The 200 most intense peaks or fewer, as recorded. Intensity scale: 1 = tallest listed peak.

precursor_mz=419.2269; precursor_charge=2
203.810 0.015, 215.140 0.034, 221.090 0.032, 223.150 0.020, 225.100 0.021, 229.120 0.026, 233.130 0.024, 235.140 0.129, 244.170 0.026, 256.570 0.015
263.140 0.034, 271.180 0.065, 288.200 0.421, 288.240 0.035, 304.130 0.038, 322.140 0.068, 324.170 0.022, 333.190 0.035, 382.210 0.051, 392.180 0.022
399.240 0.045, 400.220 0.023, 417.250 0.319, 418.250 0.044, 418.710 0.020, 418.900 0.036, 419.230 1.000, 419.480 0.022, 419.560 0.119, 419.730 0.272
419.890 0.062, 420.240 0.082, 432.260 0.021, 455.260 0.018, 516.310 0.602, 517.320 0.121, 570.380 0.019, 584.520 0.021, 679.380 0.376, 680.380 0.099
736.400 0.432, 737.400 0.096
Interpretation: TGYVELR [0.99]
Modified residues: none | Chemical formula: C37H60N10O12 | Matched intensity: 80% | Bonds covered: 5 of 6 | Stretches of unproven order: L6-R7
Assigned peaks: 229.120 [VE internal], 263.140 [YV internal], 271.180 [y2-NH3], 288.200 [y2], 304.130 [b3-H2O], 322.140 [b3], 392.180 [YVE internal], 399.240 [y3-H2O], 400.220 [y3-NH3], 417.250 [y3], 418.250 [y3 M+1], 419.230 [precursor²⁺], 419.730 [precursor²⁺ M+1], 516.310 [y4], 679.380 [y5], 680.380 [y5 M+1], 736.400 [y6], 737.400 [y6 M+1]

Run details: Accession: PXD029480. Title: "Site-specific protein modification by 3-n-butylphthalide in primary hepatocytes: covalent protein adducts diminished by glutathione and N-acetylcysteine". Organism of origin: Rattus norvegicus. Peptides were generated by digestion with trypsin. What were the spectra measured on? Q Exactive HF-X.